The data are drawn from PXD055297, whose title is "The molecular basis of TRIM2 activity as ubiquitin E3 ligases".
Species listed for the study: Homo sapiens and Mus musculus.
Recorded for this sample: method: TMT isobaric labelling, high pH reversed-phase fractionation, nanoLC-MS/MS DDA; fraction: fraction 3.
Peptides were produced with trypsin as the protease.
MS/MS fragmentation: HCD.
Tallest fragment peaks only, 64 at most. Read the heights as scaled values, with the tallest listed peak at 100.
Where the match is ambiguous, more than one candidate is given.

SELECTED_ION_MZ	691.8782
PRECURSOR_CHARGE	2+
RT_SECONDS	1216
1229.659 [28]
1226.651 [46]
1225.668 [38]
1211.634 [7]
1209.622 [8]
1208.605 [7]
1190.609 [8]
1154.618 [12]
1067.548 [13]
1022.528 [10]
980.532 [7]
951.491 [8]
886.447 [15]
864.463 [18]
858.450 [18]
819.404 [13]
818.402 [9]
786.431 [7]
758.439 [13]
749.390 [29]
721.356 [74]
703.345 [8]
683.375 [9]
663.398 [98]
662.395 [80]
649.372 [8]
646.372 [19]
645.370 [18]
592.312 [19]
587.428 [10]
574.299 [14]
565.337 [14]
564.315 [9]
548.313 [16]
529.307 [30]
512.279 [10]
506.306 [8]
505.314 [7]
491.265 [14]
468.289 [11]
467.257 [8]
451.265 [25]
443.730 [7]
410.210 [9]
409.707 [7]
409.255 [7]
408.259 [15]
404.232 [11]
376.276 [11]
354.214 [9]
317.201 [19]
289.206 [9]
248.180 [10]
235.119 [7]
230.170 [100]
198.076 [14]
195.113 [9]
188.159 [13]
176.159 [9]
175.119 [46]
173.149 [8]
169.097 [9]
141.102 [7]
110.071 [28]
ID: (+229.16)-SSSTEPPPPVR, confident
Chemical formula: C57[13C]4H100N15[15N]O20
Calculated monoisotopic mass: 1381.7404 Da
Precursor mass error: +1.0 ppm
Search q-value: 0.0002
Neutral mass: 1381.742 Da
Order not shown by the fragments: P8-V10
Assignments: {"y1": 175.119, "intact tag": 230.170, "a1": 289.206, "b1": 317.201, "y3-NH3": 354.214, "b2": 404.232, "y4-NH3": 451.265, "y4": 468.289, "b3": 491.265, "y5-NH3": 548.313, "a4": 564.315, "y5": 565.337, "b4-H2O": 574.299, "b4": 592.312, "y6-NH3": 645.370, "y6": 662.395, "b5-H2O": 703.345, "b5": 721.356, "b6": 818.402, "b10-H2O": 1190.609}